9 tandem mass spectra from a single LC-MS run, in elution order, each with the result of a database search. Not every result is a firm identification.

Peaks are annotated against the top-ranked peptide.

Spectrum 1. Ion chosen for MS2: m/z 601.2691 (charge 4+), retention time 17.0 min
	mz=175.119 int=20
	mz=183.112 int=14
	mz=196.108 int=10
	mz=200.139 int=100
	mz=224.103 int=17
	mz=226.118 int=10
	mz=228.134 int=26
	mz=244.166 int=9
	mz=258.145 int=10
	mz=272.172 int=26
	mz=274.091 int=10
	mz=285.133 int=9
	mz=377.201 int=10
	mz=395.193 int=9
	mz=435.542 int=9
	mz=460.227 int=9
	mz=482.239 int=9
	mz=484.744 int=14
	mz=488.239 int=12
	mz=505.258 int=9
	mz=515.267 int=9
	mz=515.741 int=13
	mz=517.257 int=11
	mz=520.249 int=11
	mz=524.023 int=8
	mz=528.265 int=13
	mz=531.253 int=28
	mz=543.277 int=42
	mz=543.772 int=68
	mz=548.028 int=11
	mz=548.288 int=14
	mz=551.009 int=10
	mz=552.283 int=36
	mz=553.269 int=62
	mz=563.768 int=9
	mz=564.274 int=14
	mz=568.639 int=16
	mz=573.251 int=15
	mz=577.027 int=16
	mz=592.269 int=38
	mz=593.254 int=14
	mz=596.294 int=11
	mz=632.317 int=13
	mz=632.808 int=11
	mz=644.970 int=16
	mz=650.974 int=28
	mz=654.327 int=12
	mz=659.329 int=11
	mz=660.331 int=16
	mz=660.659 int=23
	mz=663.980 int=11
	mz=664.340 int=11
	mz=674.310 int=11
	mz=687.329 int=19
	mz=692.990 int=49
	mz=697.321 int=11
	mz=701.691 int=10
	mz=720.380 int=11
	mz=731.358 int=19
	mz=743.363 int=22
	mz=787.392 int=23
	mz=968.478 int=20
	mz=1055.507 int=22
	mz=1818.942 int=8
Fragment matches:
377.20	y3+ +TEK
505.26	y4+ +Q
743.36	y6+ +HT
968.48	y8+ +PQ
484.74	y8++
1055.51	y9+ +S
528.27	y9++
563.77	y10++ +A
632.32	y11++ +H
731.36	y13++ +PT
650.97	y17+++
228.13	b2+ +NL
258.15	y2-H2O+
488.24	y4-NH3+
674.31	y12-NH3++
548.29	b6-H3PO4+
200.14	a2+
Sequence: NLGS(ph)PPKS(ph)PTHASPQHTQTEK - 98%
Modifications: phosphorylation on S4 and phosphorylation on S8
Mass error: +0.3 ppm
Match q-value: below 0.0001

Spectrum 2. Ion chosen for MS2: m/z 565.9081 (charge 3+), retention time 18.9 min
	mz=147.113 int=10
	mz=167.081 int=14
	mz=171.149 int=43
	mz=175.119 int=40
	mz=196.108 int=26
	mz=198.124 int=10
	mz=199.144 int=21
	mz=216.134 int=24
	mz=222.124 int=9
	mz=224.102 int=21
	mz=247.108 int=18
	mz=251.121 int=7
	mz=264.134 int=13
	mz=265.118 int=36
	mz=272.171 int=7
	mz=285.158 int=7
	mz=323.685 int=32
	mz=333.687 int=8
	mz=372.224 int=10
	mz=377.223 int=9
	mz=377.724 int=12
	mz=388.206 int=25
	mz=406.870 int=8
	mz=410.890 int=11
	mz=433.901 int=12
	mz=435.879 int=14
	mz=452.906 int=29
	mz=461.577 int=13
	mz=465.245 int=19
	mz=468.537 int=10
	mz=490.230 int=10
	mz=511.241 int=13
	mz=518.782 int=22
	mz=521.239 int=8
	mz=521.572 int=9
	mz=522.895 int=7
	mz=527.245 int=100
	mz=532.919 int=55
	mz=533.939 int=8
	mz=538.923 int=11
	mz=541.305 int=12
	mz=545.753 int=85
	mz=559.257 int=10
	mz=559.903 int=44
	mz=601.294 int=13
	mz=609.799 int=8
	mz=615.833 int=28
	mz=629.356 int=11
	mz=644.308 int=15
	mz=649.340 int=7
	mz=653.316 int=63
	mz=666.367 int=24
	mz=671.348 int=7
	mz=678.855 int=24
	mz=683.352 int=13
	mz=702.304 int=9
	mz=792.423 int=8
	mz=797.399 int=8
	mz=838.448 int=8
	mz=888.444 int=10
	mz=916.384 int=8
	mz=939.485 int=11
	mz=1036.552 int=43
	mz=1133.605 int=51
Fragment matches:
175.12	y1+ +R
323.69	y5++
388.21	y6++ +E
511.24	y8++ +MD
702.30	y11++ +SKS(ph)
468.54	y11+++
522.90	y12+++ +Y
545.75	y9-H3PO4++
609.80	y10-H3PO4++
653.32	y11-H3PO4++
490.23	b4-H2O+
265.12	a2+
559.90	prec-H2O+++
Sequence: EYSKS(ph)MDESRLDR - 99%
Modifications: phosphorylation on S5
Mass error: +3.2 ppm

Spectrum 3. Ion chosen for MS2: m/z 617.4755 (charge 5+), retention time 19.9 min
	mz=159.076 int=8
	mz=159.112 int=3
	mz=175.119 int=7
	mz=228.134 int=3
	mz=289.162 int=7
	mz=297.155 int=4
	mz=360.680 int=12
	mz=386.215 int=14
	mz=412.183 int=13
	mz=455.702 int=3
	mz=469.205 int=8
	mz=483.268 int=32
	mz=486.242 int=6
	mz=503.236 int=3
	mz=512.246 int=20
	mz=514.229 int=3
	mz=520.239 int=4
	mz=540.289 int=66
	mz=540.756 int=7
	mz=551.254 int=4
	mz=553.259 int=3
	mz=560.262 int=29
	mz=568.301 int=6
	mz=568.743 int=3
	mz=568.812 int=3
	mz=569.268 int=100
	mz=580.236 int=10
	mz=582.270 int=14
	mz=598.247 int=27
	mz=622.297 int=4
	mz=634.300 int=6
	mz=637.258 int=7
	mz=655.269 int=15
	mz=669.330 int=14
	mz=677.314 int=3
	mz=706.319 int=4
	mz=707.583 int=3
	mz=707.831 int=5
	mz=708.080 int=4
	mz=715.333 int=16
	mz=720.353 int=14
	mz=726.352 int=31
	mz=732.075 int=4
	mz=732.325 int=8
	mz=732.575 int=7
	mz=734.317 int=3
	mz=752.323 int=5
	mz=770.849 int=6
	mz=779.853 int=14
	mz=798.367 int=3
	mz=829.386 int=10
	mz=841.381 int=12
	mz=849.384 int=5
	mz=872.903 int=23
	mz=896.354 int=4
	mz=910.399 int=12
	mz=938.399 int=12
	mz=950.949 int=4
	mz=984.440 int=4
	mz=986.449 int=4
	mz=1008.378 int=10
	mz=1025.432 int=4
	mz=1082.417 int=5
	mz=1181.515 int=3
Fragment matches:
175.12	y1+ +R
486.24	y4+ +SSH
720.35	y6+ +PH
360.68	y6++
986.45	y8+ +HE
622.30	y10++ +KE
715.33	y12++ +GE
779.85	y13++ +E
520.24	y13+++
829.39	y14++ +V
553.26	y14+++
872.90	y15++ +S
582.27	y15+++
950.95	y17++ +GV
634.30	y17+++
677.31	y18+++ +E
159.08	b2+ +SA
706.32	y12-H2O++
770.85	y13-H2O++
Sequence: SAS(ph)QERSLDEGVSVEGEKEHEPHSSHR - 50% or SASQERS(ph)LDEGVSVEGEKEHEPHSSHR - 45%
Positional isomers that this scan does not fully resolve.

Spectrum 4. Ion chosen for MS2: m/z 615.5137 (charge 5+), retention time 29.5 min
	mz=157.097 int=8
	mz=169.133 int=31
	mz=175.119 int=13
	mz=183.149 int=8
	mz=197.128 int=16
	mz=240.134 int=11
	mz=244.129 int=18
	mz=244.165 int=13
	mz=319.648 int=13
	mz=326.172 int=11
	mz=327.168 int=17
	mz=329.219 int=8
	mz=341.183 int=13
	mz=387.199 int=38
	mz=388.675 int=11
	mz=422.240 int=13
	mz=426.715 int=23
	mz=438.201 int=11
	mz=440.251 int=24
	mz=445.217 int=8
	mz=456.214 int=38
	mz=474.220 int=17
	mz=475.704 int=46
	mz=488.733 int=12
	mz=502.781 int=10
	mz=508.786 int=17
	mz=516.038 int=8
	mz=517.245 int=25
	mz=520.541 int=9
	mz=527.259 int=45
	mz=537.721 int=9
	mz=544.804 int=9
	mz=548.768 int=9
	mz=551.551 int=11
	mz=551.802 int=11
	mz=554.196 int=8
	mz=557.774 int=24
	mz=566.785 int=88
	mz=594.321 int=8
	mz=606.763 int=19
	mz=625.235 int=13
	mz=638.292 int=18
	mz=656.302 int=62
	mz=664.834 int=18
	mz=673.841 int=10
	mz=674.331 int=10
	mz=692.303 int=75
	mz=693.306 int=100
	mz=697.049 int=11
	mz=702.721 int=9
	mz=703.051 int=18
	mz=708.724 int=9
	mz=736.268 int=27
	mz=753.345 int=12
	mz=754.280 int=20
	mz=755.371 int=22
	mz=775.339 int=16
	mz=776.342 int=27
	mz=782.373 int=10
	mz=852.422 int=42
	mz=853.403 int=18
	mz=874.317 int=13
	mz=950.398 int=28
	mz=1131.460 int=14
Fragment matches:
175.12	y1+ +R
387.20	y3+ +PD
554.20	y4+ +S(ph)
625.24	y5+ +A
754.28	y6+ +E
950.40	y8+ +PV
475.70	y8++
474.22	b4+
673.84	b12++
708.72	b20+++
527.26	y5-H3PO4+
656.30	y6-H3PO4+
736.27	y6-H2O+
755.37	y7-H3PO4+
852.42	y8-H3PO4+
426.72	y8-H3PO4++
327.17	b3-H2O+
456.21	b4-H2O+
782.37	b7-H2O+
664.83	b12-H2O++
240.13	int AAP
244.13	int TAA
326.17	int PVE
341.18	int TAAP
Sequence: ESKEPTQKPSPHPVKPLTAAPVEAS(ph)PDR - 90%
Modifications: phosphorylation on S25
Mass error: +1.3 ppm
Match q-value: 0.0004

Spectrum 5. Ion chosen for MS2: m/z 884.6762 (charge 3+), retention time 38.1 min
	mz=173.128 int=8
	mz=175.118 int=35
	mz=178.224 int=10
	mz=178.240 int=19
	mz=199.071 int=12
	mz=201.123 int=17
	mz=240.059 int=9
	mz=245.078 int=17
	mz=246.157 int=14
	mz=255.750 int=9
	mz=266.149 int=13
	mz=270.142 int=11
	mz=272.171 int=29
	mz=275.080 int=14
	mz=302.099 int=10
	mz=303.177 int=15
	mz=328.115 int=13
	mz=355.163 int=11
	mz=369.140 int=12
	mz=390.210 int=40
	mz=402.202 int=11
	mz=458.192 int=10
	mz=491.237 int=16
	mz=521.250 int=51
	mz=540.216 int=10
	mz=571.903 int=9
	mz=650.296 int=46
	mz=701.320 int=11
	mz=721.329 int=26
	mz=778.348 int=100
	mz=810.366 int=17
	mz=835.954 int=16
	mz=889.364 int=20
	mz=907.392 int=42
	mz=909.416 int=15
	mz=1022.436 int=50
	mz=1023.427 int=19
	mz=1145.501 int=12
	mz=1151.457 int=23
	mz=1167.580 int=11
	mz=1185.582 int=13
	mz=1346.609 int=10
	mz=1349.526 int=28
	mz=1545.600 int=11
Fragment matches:
175.12	y1+ +R
303.18	y2+ +Q
390.21	y3+ +S
521.25	y4+ +M
650.30	y5+ +E
721.33	y6+ +A
778.35	y7+ +G
907.39	y8+ +E
1022.44	y9+ +D
1151.46	y10+ +E
201.12	b2+ +LS
402.20	b4+ +SN
1349.53	y12-H3PO4+
270.14	b3-H2O+
173.13	a2+
245.08	int DE
275.08	int NC(cam)
302.10	int EGD
Sequence: LSSNC(cam)SGVEGDVT(ph)DEDEGAEMSQR - 90% or LSSNC(cam)S(ph)GVEGDVTDEDEGAEMSQR - 5%
Positional isomers that this scan does not fully resolve.
Modifications: carbamidomethylation on C5 and phosphorylation on T13
Mass error: +2.5 ppm

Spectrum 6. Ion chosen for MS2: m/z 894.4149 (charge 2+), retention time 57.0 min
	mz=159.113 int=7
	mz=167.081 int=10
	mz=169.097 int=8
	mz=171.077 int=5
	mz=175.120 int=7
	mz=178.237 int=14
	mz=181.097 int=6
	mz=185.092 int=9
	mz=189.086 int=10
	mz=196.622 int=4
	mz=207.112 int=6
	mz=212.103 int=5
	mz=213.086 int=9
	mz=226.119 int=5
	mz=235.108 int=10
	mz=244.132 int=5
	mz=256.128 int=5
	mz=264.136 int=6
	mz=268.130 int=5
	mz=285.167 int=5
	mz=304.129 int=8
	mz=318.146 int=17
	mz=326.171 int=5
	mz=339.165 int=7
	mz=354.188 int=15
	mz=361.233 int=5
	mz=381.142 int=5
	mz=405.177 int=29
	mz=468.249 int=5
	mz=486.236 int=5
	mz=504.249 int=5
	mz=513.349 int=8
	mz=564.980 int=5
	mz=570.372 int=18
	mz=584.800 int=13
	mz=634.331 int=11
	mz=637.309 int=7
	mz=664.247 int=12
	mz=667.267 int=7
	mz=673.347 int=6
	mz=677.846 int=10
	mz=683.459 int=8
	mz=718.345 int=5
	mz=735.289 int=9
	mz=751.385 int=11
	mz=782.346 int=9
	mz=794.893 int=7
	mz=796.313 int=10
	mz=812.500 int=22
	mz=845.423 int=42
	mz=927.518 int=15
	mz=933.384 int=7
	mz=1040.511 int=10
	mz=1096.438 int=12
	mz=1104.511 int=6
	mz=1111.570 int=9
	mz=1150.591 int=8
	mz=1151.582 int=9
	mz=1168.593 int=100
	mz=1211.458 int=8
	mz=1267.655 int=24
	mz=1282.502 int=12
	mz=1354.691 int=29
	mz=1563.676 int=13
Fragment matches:
513.35	y4+
570.37	y5+ +G
683.46	y6+ +L
812.50	y7+ +E
927.52	y8+ +D
189.09	b2+ +TS
1111.57	y10-H3PO4+
1168.59	y11-H3PO4+
584.80	y11-H3PO4++
1267.66	y12-H3PO4+
634.33	y12-H3PO4++
1354.69	y13-H3PO4+
677.85	y13-H3PO4++
751.39	y14-H3PO4++
794.89	y15-H3PO4++
171.08	b2-H2O+
318.15	b3-H2O+
405.18	b4-H2O+
504.25	b5-H2O+
845.42	prec-H3PO4++
207.11	int SF-CO
235.11	int SF
Sequence: TSFSVGS(ph)DDELGPIRK - 99%
Modifications: phosphorylation on S7
Mass error: +0.8 ppm

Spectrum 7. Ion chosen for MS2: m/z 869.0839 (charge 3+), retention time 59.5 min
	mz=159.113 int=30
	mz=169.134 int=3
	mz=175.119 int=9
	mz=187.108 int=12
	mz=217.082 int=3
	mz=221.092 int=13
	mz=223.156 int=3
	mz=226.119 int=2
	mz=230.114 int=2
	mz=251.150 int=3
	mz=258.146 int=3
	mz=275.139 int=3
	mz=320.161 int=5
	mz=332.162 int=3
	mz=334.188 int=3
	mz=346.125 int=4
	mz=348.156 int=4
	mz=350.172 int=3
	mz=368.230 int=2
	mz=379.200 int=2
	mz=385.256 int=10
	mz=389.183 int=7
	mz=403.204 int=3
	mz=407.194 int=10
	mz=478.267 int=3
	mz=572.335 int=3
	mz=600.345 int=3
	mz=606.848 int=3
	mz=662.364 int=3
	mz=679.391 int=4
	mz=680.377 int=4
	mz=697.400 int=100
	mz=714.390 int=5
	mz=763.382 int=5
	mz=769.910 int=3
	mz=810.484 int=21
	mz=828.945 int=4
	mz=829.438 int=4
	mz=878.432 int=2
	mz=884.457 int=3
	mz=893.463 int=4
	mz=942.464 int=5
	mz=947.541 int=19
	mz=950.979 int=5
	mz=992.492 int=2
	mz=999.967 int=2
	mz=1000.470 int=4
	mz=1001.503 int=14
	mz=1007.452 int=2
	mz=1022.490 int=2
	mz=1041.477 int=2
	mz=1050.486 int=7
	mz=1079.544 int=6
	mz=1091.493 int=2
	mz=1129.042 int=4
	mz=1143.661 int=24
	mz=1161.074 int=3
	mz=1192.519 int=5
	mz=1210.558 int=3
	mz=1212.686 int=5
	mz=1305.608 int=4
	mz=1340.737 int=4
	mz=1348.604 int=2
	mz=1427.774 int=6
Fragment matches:
175.12	y1+ +R
385.26	y3+ +PI
600.35	y5+ +SQ
697.40	y6+ +P
810.48	y7+ +I
947.54	y8+ +H
1143.66	y10+ +PV
572.34	y10++
763.38	y13++ +SQS(ph)
942.46	y16++ +ETQ
999.97	y17++ +D
1050.49	y18++ +T
187.11	b2+ +SV
350.17	b3+ +Y
407.19	b4+ +G
368.23	y3-NH3+
679.39	y6-H2O+
680.38	y6-NH3+
1212.69	y11-H3PO4+
606.85	y11-H3PO4++
1340.74	y12-H3PO4+
1427.77	y13-H3PO4+
714.39	y13-H3PO4++
828.95	y15-H3PO4++
893.46	y16-H3PO4++
950.98	y17-H3PO4++
1001.50	y18-H3PO4++
1041.48	y18-H2O++
1079.54	y20-H3PO4++
1161.07	y21-H3PO4++
332.16	b3-H2O+
389.18	b4-H2O+
159.11	a2+
379.20	a4+
217.08	int TD
221.09	int YG
223.16	int HI-CO
226.12	int QP
230.11	int TQ
251.15	int HI
258.15	int GVT
320.16	int VYG
334.19	int PVH
346.13	int TDE
1000.47	y17++ M+1
Sequence: SVYGVTDETQSQS(ph)PVHIPSQPIR - 99%
Modifications: phosphorylation on S13
Mass error: +3.0 ppm

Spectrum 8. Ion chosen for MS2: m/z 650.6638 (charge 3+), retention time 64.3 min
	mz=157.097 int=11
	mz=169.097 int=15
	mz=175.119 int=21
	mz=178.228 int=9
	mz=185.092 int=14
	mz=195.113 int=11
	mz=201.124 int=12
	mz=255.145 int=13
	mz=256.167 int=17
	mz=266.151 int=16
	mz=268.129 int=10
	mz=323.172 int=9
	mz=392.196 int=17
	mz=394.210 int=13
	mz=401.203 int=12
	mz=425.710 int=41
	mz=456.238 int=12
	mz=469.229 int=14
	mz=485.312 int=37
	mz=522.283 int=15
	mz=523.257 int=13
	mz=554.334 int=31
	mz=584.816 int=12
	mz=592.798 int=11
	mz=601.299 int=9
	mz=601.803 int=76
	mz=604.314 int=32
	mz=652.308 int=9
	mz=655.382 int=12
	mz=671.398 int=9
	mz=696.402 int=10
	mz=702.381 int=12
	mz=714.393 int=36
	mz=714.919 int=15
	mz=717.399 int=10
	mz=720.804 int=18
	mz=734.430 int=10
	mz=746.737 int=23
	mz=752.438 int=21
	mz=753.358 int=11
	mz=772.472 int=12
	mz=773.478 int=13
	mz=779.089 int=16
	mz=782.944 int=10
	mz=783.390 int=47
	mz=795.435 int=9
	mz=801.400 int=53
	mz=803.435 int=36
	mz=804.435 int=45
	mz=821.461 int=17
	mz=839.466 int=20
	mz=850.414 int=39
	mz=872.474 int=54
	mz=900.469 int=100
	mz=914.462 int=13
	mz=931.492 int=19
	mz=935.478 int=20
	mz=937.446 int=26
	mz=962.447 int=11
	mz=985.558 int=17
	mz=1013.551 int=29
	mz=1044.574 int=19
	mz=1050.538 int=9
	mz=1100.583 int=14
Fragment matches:
485.31	y5+
652.31	y6+ +S(ph)
753.36	y7+ +T
850.41	y8+ +P
425.71	y8++
937.45	y9+ +S
469.23	y9++
1050.54	y10+ +I
801.40	b7+
401.20	b7++
900.47	b8+ +V
1013.55	b9+ +I
1100.58	b10+ +S
554.33	y6-H3PO4+
655.38	y7-H3PO4+
752.44	y8-H3PO4+
839.47	y9-H3PO4+
783.39	b7-H2O+
392.20	b7-H2O++
872.47	a8+
985.56	a9+
157.10	int PS-CO
185.09	int PS
201.12	int SI
Sequence: MERPSISVISPTS(ph)PGALK - 90%
Modifications: phosphorylation on S13
Mass error: +0.1 ppm
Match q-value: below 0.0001

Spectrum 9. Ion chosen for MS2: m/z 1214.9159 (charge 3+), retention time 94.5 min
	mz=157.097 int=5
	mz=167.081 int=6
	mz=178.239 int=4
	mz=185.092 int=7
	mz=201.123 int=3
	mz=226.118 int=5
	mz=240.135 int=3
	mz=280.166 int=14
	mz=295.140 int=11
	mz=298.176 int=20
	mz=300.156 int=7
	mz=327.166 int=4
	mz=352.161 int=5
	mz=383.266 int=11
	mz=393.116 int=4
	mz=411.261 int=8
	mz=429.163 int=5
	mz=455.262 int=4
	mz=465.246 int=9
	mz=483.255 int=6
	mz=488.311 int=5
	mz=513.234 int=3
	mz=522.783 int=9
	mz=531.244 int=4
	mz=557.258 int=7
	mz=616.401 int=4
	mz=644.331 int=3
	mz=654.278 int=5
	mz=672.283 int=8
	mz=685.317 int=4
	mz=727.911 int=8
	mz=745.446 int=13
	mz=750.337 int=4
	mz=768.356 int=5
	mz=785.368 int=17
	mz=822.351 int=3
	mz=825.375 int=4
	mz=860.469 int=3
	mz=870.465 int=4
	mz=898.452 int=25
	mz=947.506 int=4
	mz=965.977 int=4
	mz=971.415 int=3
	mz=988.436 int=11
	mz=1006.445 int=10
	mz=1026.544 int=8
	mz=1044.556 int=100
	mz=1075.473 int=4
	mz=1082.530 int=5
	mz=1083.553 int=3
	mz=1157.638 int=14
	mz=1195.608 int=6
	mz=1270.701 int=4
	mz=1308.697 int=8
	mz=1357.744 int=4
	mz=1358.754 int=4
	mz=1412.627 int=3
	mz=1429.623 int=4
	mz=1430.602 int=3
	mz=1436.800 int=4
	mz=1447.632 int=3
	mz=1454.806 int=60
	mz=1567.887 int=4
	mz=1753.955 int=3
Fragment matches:
488.31	y4+
616.40	y5+ +K
745.45	y6+ +E
860.47	y7+ +D
947.51	y8+ +S
1044.56	y9+ +P
522.78	y9++
1157.64	y10+ +I
1357.74	y12+ +SL
1454.81	y13+ +P
727.91	y13++
1567.89	y14+ +I
1753.96	y16+ +GE
185.09	b2+ +SP
483.26	b5+ +QGL
685.32	b7+ +SD
1006.45	b10+ +TGY
1026.54	y9-H2O+
1436.80	y13-H2O+
167.08	b2-H2O+
295.14	b3-H2O+
352.16	b4-H2O+
465.25	b5-H2O+
768.36	b8-H2O+
825.38	b9-H2O+
988.44	b10-H2O+
1075.47	b11-H2O+
1447.63	b15-H2O+
157.10	a2+
455.26	a5+
201.12	int LS
226.12	int PQ
280.17	int IPS-H2O
298.18	int IPS
300.16	int LGE
411.26	int IPSL
429.16	int PSDE
557.26	int PSDEK
672.28	int PSDEKD
1358.75	y12+ M+1
Sequence: SPQGLSDTGYSSDGISGS(ph)LGEIPSLIPSDEKDLLK - 25% or SPQGLSDTGYSSDGIS(ph)GSLGEIPSLIPSDEKDLLK - 20% or SPQGLSDTGYSS(ph)DGISGSLGEIPSLIPSDEKDLLK - 20% or S(ph)PQGLSDTGYSSDGISGSLGEIPSLIPSDEKDLLK - 10%
Positional isomers that this scan does not fully resolve.

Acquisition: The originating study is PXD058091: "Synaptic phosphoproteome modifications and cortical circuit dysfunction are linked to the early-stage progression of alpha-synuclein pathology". The sample originates from Mus musculus. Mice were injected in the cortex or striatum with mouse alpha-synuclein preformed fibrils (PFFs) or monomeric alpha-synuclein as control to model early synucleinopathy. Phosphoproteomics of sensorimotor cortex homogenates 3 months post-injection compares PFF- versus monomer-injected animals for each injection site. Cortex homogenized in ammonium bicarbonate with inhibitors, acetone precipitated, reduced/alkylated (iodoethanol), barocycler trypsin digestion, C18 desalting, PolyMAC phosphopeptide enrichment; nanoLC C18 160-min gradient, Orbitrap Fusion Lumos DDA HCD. The sample: strain: C57; material: sensorimotor cortex homogenate; treatment: alpha-synuclein preformed fibrils; time: 3 months post-injection; extract: phosphopeptide enrichment (PolyMAC). Cleavage enzyme: trypsin. How were the spectra acquired? On Orbitrap Fusion Lumos, using HCD.